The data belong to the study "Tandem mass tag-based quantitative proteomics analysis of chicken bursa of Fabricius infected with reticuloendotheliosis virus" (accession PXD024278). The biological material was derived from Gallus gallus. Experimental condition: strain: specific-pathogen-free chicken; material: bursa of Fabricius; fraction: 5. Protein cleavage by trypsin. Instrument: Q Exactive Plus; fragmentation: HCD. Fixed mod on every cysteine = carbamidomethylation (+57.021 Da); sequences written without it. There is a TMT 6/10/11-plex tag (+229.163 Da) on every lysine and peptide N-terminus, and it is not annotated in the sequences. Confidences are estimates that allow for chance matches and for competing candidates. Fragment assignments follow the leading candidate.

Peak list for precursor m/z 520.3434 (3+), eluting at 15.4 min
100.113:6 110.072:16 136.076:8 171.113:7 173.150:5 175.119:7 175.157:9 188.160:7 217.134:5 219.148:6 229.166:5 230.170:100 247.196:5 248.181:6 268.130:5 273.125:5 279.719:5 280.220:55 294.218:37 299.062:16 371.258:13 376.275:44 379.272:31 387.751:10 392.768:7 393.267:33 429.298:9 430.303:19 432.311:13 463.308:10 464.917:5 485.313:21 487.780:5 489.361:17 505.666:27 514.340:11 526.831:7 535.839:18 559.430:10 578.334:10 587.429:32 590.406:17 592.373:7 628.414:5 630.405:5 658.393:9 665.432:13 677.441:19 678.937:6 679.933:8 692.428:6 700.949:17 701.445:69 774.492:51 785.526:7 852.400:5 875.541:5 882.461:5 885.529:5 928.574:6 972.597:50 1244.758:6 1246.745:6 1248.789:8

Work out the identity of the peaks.
y1 +K = 376.275; y2 +L = 489.361; y3 +T = 590.406; y4 +S = 677.441; y5 +P = 774.492; y5++ = 387.751; y6 +T = 875.541; y7 +P = 972.597; b1 +K = 587.429; b1++ = 294.218; b3 +PT = 785.526; b3++ = 393.267; b5++ +PS = 485.313; b6++ +T = 535.839; b7++ +L = 592.373; b6-H2O++ = 526.831; a1 = 559.430; prec-H2O+++ = 514.340; cleaved tag = 230.170

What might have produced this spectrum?
KPTPSTLK 99%

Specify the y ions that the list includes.
y1, y2, y3, y4, y5, y6 and y7.

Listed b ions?
b1, b3, b5, b6 and b7.

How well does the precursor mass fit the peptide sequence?
Compared with the calculated m/z (520.3427), the error amounts to +1.3 ppm.

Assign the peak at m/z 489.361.
It is y2 at m/z 489.361: the last 2 residues (LK), charge 1+.